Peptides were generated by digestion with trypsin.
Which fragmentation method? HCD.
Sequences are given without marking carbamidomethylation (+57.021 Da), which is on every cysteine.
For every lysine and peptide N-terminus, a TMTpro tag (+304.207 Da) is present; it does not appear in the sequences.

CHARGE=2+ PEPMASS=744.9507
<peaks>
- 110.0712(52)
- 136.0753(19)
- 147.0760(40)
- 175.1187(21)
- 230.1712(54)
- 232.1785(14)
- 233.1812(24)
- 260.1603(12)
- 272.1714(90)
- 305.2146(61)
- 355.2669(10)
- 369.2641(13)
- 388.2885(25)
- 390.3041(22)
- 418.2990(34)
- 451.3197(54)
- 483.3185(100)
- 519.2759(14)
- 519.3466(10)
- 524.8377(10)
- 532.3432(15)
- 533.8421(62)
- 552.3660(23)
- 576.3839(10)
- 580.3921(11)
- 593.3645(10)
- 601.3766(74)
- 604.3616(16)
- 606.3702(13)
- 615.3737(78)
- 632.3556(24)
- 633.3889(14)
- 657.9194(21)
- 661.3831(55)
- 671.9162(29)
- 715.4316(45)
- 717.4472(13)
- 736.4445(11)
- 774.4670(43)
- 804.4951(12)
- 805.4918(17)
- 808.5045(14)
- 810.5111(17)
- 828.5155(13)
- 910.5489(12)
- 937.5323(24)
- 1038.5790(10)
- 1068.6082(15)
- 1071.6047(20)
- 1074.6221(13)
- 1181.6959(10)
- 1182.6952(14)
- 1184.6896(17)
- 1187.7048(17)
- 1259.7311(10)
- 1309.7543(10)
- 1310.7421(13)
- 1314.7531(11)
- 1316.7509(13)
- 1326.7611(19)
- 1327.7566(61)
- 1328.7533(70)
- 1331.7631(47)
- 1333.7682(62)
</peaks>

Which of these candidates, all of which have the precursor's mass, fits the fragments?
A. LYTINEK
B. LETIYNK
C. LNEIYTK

(C)
Per candidate, the matched b and y ions number 4 for A, 4 for B and 11 for C.

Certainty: 0.99
Identified fragments:
m/z 451.3197: y1
m/z 552.3660: y2
m/z 715.4316: y3
m/z 828.5155: y4
m/z 1071.6047: y6
m/z 418.2990: b1
m/z 532.3432: b2
m/z 661.3831: b3
m/z 774.4670: b4
m/z 937.5323: b5
m/z 1038.5790: b6
m/z 810.5111: y4-H2O
m/z 390.3041: a1
m/z 633.3889: a3
m/z 136.0753: imm(Y)
m/z 305.2146: cleaved tag